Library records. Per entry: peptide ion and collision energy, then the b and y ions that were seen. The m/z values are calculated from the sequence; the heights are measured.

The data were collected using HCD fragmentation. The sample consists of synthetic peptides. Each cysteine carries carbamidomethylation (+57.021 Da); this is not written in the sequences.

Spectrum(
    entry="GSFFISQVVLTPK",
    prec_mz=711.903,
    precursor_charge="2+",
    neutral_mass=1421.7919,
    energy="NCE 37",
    peaks={
    145.061: (4, "b2"),
    147.113: (19, "y1"),
    244.166: (100, "y2"),
    292.129: (40, "b3"),
    345.213: (77, "y3"),
    439.198: (19, "b4"),
    458.297: (18, "y4"),
    552.282: (4, "b5"),
    557.366: (19, "y5"),
    656.434: (14, "y6"),
    784.493: (11, "y7"),
    866.441: (3, "b8"),
    871.525: (73, "y8"),
    984.609: (34, "y9"),
    1131.677: (12, "y10")
}
)

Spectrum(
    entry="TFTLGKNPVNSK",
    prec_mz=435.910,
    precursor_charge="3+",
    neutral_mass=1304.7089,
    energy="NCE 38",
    peaks={
    147.113: (27, "y1"),
    234.145: (36, "y2"),
    249.123: (36, "b2"),
    272.658: (15, "y5++"),
    348.188: (67, "y3"),
    350.171: (6, "b3"),
    393.727: (6, "y7++"),
    422.238: (15, "y8++"),
    447.256: (18, "y4"),
    478.780: (9, "y9++"),
    529.304: (6, "y10++"),
    544.309: (100, "y5"),
    658.352: (30, "y6"),
    786.447: (3, "y7"),
    843.468: (27, "y8")
}
)

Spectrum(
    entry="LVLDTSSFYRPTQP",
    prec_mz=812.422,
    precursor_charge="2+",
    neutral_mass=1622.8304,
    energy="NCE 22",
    peaks={
    116.071: (22, "y1"),
    213.160: (72, "b2"),
    244.129: (9, "y2"),
    326.244: (21, "b3"),
    345.177: (1, "y3"),
    441.271: (24, "b4"),
    442.230: (66, "y4"),
    498.251: (2, "y8++"),
    542.318: (22, "b5"),
    591.811: (2, "b10++"),
    592.291: (4, "y10++"),
    598.331: (53, "y5"),
    629.350: (12, "b6"),
    690.862: (4, "b12++"),
    706.346: (33, "y12++"),
    716.383: (7, "b7"),
    754.891: (100, "b13++"),
    755.880: (3, "y13++"),
    761.394: (50, "y6"),
    863.451: (10, "b8"),
    908.462: (29, "y7"),
    995.495: (35, "y8"),
    1026.514: (11, "b9"),
    1082.526: (33, "y9"),
    1182.615: (50, "b10"),
    1183.574: (38, "y10"),
    1298.601: (27, "y11"),
    1380.716: (9, "b12"),
    1411.685: (24, "y12"),
    1508.774: (10, "b13")
}
)

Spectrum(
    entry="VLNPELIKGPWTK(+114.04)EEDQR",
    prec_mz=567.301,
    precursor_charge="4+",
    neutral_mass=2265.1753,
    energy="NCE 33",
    peaks={
    175.119: (26, "y1"),
    213.160: (44, "b2"),
    303.178: (100, "y2"),
    327.203: (14, "b3"),
    418.204: (12, "y3"),
    459.717: (10, "y6++"),
    510.241: (13, "y7++"),
    547.247: (30, "y4"),
    553.298: (7, "b5"),
    647.334: (86, "y15+++"),
    651.807: (12, "y9++"),
    676.290: (52, "y5"),
    680.318: (34, "y10++"),
    685.348: (10, "y16+++"),
    744.365: (47, "y11++"),
    800.908: (47, "y12++"),
    857.450: (59, "y13++"),
    918.428: (21, "y6"),
    921.971: (35, "y14++"),
    970.497: (34, "y15++"),
    1019.475: (20, "y7"),
    1302.607: (10, "y9"),
    1359.629: (22, "y10")
}
)

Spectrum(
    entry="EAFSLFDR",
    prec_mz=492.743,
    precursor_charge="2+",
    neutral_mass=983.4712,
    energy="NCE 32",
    peaks={
    175.119: (33, "y1"),
    201.087: (20, "b2"),
    275.653: (2, "y4++"),
    290.146: (14, "y2"),
    348.155: (1, "b3"),
    392.703: (2, "y6++"),
    437.214: (79, "y3"),
    550.298: (54, "y4"),
    637.330: (100, "y5"),
    784.399: (45, "y6"),
    855.436: (5, "y7")
}
)

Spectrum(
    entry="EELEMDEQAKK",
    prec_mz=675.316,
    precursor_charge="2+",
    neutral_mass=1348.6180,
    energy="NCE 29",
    peaks={
    147.113: (11, "y1"),
    259.092: (78, "b2"),
    275.208: (8, "y2"),
    346.245: (9, "y3"),
    372.177: (10, "b3"),
    474.303: (6, "y4"),
    489.732: (8, "y8++"),
    501.219: (10, "b4"),
    546.274: (73, "y9++"),
    603.346: (34, "y5"),
    610.795: (14, "y10++"),
    718.373: (48, "y6"),
    849.413: (100, "y7"),
    978.456: (83, "y8"),
    1091.540: (64, "y9")
}
)

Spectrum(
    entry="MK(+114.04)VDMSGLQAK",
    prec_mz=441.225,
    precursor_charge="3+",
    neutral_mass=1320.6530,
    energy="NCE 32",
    peaks={
    147.113: (38, "y1"),
    218.150: (36, "y2"),
    302.177: (4, "y6++"),
    346.208: (23, "y3"),
    374.186: (22, "b2"),
    459.293: (29, "y4"),
    473.254: (17, "b3"),
    516.314: (100, "y5"),
    588.281: (50, "b4"),
    603.346: (91, "y6"),
    719.321: (18, "b5"),
    734.387: (14, "y7"),
    849.413: (16, "y8"),
    863.375: (6, "b7")
}
)

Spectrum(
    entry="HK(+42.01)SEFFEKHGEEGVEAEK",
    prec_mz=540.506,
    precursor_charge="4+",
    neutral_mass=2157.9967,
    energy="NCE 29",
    peaks={
    147.113: (43, "y1"),
    276.155: (7, "y2"),
    308.172: (42, "b2"),
    347.193: (36, "y3"),
    404.865: (8, "b9+++"),
    466.886: (20, "b11+++"),
    476.235: (44, "y4"),
    496.904: (26, "y13+++"),
    509.900: (17, "b12+++"),
    524.246: (100, "b4"),
    528.907: (28, "b13+++"),
    542.749: (31, "y10++"),
    545.927: (24, "y14+++"),
    561.930: (8, "b14+++"),
    575.304: (9, "y5"),
    604.944: (10, "b15+++"),
    606.796: (23, "y11++"),
    632.325: (45, "y6"),
    671.315: (93, "b5"),
    674.653: (7, "y17+++"),
    699.826: (9, "b11++"),
    744.852: (91, "y13++"),
    761.368: (49, "y7"),
    764.347: (18, "b12++"),
    792.857: (48, "b13++"),
    818.383: (20, "b6"),
    842.392: (8, "b14++"),
    906.913: (19, "b15++"),
    942.432: (7, "b16++"),
    947.426: (17, "b7"),
    1084.491: (7, "y10")
}
)

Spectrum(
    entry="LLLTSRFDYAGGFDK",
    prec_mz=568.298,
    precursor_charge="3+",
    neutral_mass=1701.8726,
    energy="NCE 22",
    peaks={
    227.175: (23, "b2"),
    340.259: (2, "b3"),
    523.251: (2, "y5"),
    594.288: (1, "y6"),
    631.794: (5, "y11++"),
    682.318: (26, "y12++"),
    738.859: (100, "y13++"),
    795.402: (11, "y14++")
}
)

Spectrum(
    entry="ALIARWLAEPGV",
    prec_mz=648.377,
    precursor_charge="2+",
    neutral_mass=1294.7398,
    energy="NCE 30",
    peaks={
    118.086: (2, "y1"),
    175.108: (8, "y2"),
    185.128: (5, "b2"),
    272.160: (100, "y3"),
    298.213: (1, "b3"),
    401.203: (3, "y4"),
    525.351: (3, "b5"),
    711.430: (3, "b6"),
    824.514: (9, "b7"),
    895.551: (16, "b8"),
    927.505: (2, "y8"),
    998.542: (4, "y9"),
    1024.594: (79, "b9"),
    1111.626: (3, "y10"),
    1178.668: (2, "b11")
}
)

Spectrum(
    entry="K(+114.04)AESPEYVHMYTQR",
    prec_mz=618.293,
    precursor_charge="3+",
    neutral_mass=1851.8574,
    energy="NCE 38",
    peaks={
    175.119: (21, "y1"),
    303.178: (3, "y2"),
    314.182: (5, "b2"),
    404.225: (11, "y3"),
    418.198: (28, "y6++"),
    443.225: (8, "b3"),
    467.732: (3, "y7++"),
    530.257: (8, "b4"),
    549.263: (6, "y8++"),
    567.289: (46, "y4"),
    613.785: (4, "y9++"),
    662.311: (22, "y10++"),
    698.329: (70, "y5"),
    705.827: (11, "y11++"),
    756.352: (9, "b6"),
    770.348: (4, "y12++"),
    805.867: (4, "y13++"),
    835.388: (100, "y6"),
    919.416: (4, "b7"),
    934.456: (39, "y7"),
    1097.520: (22, "y8"),
    1226.562: (10, "y9"),
    1323.615: (14, "y10"),
    1410.647: (4, "y11")
}
)

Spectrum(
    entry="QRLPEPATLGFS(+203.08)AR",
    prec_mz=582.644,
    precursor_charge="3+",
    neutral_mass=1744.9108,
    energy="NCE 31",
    peaks={
    175.119: (25, "y1"),
    246.156: (3, "y2"),
    285.167: (25, "b2"),
    312.677: (4, "b5++"),
    361.203: (14, "b6++"),
    396.722: (12, "b7++"),
    398.251: (25, "b3"),
    447.246: (13, "b8++"),
    532.298: (9, "b10++"),
    624.346: (100, "b5"),
    792.436: (24, "b7"),
    893.484: (21, "b8"),
    1006.568: (8, "b9"),
    1063.589: (3, "b10")
}
)

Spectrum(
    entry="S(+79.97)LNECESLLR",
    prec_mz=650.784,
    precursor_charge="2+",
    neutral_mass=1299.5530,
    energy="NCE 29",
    peaks={
    175.119: (20, "y1"),
    281.090: (6, "b2"),
    288.203: (17, "y2"),
    395.133: (6, "b3"),
    401.287: (8, "y3"),
    488.319: (26, "y4"),
    510.743: (15, "y8++"),
    524.175: (4, "b4"),
    617.362: (30, "y5"),
    777.392: (73, "y6"),
    906.435: (100, "y7"),
    1020.478: (39, "y8")
}
)

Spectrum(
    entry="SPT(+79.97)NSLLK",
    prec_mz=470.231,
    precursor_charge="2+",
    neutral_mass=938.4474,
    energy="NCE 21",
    peaks={
    147.113: (33, "y1"),
    185.092: (31, "b2"),
    260.197: (19, "y2"),
    366.106: (4, "b3"),
    426.715: (100, "y7++"),
    460.313: (9, "y4"),
    480.149: (4, "b4"),
    574.356: (13, "y5"),
    680.265: (6, "b6"),
    755.370: (22, "y6"),
    793.349: (10, "b7"),
    852.423: (4, "y7")
}
)